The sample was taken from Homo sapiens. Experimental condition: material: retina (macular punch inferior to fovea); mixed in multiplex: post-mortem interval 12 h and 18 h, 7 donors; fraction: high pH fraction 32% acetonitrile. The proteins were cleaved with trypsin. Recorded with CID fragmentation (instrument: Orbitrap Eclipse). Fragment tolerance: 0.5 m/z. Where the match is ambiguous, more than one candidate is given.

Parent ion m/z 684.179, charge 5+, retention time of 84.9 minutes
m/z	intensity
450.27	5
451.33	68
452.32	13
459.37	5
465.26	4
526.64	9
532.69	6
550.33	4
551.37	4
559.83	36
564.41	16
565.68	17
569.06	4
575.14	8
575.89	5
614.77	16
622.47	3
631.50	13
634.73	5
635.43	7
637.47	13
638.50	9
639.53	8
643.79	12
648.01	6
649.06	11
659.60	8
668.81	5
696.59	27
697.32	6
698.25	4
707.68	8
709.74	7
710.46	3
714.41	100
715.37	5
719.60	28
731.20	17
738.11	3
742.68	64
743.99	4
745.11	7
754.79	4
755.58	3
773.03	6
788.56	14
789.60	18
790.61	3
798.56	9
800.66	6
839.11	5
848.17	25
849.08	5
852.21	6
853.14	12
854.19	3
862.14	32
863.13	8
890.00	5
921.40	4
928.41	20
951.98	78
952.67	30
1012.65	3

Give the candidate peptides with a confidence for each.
{"(tmtpro)-K(tmtpro)VNAEGSVDSVFSQVC(cam)THLDALK(tmtpro)": "99%"}

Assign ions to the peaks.
| m/z | ion |
|---|---|
| 451.33 | y1 |
| 564.41 | y2 |
| 635.43 | y3 |
| 788.56 | y11^2 |
| 862.14 | y12^2 |
| 1012.65 | y15^2 |
| 798.56 | b10^2 |
| 848.17 | b11^2 |
| 928.41 | b20^3 |
| 951.98 | b21^3 |
| 853.14 | y12-H2O^2 |
| 452.32 | y1+i |

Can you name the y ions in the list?
y1, y2, y3, y11, y12 and y15.